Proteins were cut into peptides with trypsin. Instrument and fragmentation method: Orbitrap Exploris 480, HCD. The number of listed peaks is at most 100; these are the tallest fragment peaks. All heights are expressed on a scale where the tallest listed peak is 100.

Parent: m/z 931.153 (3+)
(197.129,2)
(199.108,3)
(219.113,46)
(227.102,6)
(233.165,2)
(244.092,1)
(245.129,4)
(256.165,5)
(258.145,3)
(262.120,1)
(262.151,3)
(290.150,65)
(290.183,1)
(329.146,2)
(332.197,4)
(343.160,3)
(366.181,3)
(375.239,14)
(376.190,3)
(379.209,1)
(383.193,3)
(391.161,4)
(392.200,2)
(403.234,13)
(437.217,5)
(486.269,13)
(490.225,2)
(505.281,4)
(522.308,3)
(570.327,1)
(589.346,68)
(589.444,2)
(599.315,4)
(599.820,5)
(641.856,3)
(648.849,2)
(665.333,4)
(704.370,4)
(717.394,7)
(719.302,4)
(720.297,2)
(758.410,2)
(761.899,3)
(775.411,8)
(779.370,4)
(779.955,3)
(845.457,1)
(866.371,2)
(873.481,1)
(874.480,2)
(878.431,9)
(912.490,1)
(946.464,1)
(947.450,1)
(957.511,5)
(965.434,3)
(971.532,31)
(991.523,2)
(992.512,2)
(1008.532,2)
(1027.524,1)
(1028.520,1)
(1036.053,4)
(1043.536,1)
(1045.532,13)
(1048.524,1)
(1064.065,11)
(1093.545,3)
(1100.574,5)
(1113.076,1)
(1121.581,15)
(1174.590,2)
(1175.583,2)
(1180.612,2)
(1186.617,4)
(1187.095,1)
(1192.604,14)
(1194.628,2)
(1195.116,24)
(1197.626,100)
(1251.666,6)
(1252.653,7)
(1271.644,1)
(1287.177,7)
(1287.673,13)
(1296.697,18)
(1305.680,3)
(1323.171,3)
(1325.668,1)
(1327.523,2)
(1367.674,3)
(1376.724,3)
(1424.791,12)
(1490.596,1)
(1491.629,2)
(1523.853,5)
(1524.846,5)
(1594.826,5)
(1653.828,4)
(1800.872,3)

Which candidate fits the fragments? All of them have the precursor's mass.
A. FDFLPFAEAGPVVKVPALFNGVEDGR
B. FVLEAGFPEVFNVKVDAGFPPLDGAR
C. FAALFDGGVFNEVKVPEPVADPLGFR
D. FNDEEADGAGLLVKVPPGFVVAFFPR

Answer C: FAALFDGGVFNEVKVPEPVADPLGFR.

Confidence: 99%
Assigned peaks: int. VP (197.129), int. PE-CO (199.108), b2 (219.113), int. PE (227.102), int. NE (244.092), int. AAL (256.165), int. FN (262.120), b3 (290.150), int. DGGV (329.146), int. ALF (332.197), int. NEV (343.160), a4 (375.239), int. LFD (376.190), y3 (379.209), int. PVAD (383.193), int. FNE (391.161), b4 (403.234), y9^2 (486.269), y5 (589.346), y11^2 (599.315), y11^2+i (599.820), y12^2 (648.849), b6 (665.333), y6 (704.370), y7 (775.411), b8 (779.370), y8 (874.480), y17^2 (957.511), y9 (971.532), y20^2 (1064.065), b21-NH3^2 (1093.545), y10 (1100.574), y21-NH3^2 (1113.076), y21^2 (1121.581), y11-NH3 (1180.612), y22^2 (1195.116), y11 (1197.626), y23^2 (1251.666), y24^2 (1287.177), y24^2+i (1287.673), y12 (1296.697), b13 (1367.674), y13 (1424.791), y14 (1523.853), y14+i (1524.846), b15 (1594.826)